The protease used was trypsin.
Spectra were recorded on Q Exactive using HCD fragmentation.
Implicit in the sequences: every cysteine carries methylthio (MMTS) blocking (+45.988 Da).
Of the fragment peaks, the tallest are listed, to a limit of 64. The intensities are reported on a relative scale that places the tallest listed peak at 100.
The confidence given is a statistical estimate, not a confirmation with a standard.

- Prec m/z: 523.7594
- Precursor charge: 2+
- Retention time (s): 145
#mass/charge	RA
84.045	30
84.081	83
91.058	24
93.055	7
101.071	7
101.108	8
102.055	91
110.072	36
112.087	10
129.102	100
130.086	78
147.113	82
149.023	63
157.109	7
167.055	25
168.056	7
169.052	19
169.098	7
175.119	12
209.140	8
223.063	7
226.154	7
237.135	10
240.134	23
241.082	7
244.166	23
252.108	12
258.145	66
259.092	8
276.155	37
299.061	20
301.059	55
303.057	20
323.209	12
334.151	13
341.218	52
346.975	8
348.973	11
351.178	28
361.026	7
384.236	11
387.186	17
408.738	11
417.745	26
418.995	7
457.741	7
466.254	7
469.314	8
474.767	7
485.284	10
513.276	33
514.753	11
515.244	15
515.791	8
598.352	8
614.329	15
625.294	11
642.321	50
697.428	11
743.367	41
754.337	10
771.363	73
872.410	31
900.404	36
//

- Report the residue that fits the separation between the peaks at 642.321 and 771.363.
  The gap is 129.042, which matches glutamate (E), residue mass 129.043.

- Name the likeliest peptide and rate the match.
  RINEEEEK
Confidence: very strong, 99%
Close rivals: none

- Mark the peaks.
  84.045	immonium E-H2O
84.081	immonium K-NH3
101.108	immonium K
102.055	immonium E
112.087	immonium R-NH3
129.102	y1-H2O
130.086	y1-NH3
147.113	y1
258.145	y2-H2O
276.155	y2
384.236	b3
387.186	y3-H2O
485.284	a4
513.276	b4
514.753	p-H2O^2+
515.244	p-NH3^2+
614.329	a5
625.294	b5-NH3
642.321	b5
743.367	a6
754.337	b6-NH3
771.363	b6
872.410	a7
900.404	b7

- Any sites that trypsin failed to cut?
  1 found, after R1.

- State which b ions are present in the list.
  b3, b4, b5, b6 and b7.